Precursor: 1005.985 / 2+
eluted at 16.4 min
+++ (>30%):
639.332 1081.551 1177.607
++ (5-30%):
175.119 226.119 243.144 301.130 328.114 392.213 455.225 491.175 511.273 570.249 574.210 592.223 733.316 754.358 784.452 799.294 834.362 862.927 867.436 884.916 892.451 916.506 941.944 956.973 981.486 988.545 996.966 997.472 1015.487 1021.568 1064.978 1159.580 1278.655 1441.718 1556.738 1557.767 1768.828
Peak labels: y1 +R = 175.119, y4 +HAQ = 511.273, y6 +GA = 639.332, y7 +D = 754.358, y8 +I = 867.436, y9 +N = 981.486, y11 +PV = 1177.607, y12 +T = 1278.655, y13 +Y = 1441.718, y14 +D = 1556.738, y16 +PD = 1768.828, y16(2+) = 884.916, y17(2+) +N = 941.944, b2 +KN = 243.144, b4 +PD = 455.225, b5 +D = 570.249, b6 +Y = 733.316, b7 +T = 834.362, b2-17 = 226.119, precursor-17(2+) = 997.472, int(PDD) = 328.114, int(PDDY) = 491.175, int(PDDYT) = 592.223
Potential peptides:
1. KNPDDYTPVNIDGAHAQR | 0.99
Modified residues: none | Formula: C85H131N27O30 | Calculated mass: 2009.9555 Da | Observed mass: 2009.955 Da

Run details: Organism of origin: Homo sapiens. Conditions of this sample: run type: fraction series; strain: MHCC97H; material: cells; health: hepatocellular carcinoma; method: Q Exactive, data-dependent LC-MS/MS; fraction: fraction 22. Which fragmentation method? HCD.